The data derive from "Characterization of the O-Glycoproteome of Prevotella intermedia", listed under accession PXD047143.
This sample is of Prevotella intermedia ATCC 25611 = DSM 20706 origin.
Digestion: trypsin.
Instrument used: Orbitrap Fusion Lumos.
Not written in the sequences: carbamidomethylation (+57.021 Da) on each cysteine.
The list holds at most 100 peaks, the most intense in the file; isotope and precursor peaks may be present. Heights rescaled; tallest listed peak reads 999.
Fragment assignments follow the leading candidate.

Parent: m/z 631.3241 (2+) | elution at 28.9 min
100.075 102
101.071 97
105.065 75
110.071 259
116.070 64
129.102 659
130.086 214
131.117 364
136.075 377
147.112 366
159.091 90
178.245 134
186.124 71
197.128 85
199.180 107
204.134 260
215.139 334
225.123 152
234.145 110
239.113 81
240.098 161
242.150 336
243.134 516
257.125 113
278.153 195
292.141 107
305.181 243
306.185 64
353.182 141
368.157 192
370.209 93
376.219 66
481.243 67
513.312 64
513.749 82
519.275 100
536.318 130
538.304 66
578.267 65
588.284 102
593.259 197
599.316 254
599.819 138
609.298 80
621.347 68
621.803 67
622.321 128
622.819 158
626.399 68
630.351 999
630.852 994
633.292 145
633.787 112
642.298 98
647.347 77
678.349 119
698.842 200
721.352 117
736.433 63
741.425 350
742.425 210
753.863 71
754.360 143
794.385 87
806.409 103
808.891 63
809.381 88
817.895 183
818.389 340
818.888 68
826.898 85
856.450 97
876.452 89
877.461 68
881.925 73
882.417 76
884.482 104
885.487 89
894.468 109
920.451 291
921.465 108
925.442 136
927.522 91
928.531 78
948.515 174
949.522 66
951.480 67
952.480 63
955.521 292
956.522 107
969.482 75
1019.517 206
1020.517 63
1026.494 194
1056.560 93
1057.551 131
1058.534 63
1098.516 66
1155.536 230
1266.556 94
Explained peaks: 147.112 [y1], 678.349 [y6], 806.409 [y7], 920.451 [y8], 1019.517 [y9], 243.134 [b2], 129.102 [y1-H2O], 130.086 [y1-NH3], 856.450 [y8-CH4SO], 955.521 [y9-CH4SO], 225.123 [b2-H2O], 1098.516 [b10-NH3], 215.139 [a2], 622.321 [p-H2O++], 622.819 [p-NH3++], 101.071 [imm Q], 956.522 [y9-CH4SO isotope], 1020.517 [y9 isotope]
Possible sequences:
1. IEVNQEM(ox)AALK	secure
PTMs: oxidation on M7
Elemental formula: C53H92N14O19S
Calculated monoisotopic mass: 1260.6384 Da
Protein match: Ribosomal RNA small subunit methyltransferase H (rsmH, A0A2G9IGQ6)
Probably mixed in: LQQQLQETGFKGEEMK/3 at m/z 631.98, with 242.150 [b2], 278.153 [y2], 370.209 [b3], 593.259 [y5], 721.352 [y6], 925.442 [y8], 1026.494 [y9], 1155.536 [y10]